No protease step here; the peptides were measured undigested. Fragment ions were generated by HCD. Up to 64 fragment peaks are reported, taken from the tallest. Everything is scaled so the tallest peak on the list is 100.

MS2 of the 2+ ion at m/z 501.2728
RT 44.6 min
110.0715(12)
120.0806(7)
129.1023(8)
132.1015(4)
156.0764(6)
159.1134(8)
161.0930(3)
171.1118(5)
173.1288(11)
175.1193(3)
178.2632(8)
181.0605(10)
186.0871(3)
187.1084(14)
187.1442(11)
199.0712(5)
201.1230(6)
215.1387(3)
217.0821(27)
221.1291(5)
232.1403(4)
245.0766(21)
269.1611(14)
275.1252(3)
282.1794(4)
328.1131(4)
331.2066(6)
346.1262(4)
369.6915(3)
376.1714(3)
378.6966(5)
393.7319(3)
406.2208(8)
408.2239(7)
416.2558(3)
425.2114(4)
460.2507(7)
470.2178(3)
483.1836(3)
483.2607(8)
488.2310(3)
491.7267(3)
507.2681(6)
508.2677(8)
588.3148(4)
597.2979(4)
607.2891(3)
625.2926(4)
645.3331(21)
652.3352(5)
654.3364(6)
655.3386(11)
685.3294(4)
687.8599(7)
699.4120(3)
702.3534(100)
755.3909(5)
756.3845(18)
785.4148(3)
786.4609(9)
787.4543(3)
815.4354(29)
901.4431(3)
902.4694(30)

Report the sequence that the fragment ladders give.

The uncharged mass of the precursor at m/z 501.2728 (2+) is 1000.531 Da.

y ions read from the C-terminal end; the starting point is water plus a proton (19.018):
y1 175.1193: +156.1015 = R
y2 232.1403: +57.0210 = G
y3 331.2066: +99.0663 = V
y4 460.2507: +129.0441 = E
y5 588.3148: +128.0641 = Q
y6 645.3331: +57.0183 = G
y7 702.3534: +57.0203 = G
y8 815.4354: +113.0820 = L/I
y9 902.4694: +87.0340 = S
Gap from the last y ion to MH+: 99.07 = V

Assigned peptide VSIGGQEVGR, theoretical mass 1000.530 Da. The masses do not tell L from I, so that choice is not read from the ladders.

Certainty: 99%
Peak labels: {"175.1193": "y1", "232.1403": "y2", "331.2066": "y3", "460.2507": "y4", "588.3148": "y5", "645.3331": "y6", "702.3534": "y7", "815.4354": "y8", "408.2239": "y8++", "902.4694": "y9", "187.1084": "b2", "685.3294": "y7-NH3", "282.1794": "b3-H2O", "159.1134": "a2", "171.1118": "int(IG)", "173.1288": "int(SI-CO)", "186.0871": "int(GQ)", "201.1230": "int(SI)"}
Probable co-eluting peptide: DETFTHHL, charge 2, m/z 500.23; its peaks: y1 132.1015, b2 245.0766, y2 269.1611, b3 346.1262, y3 406.2208, y4 507.2681, y5 654.3364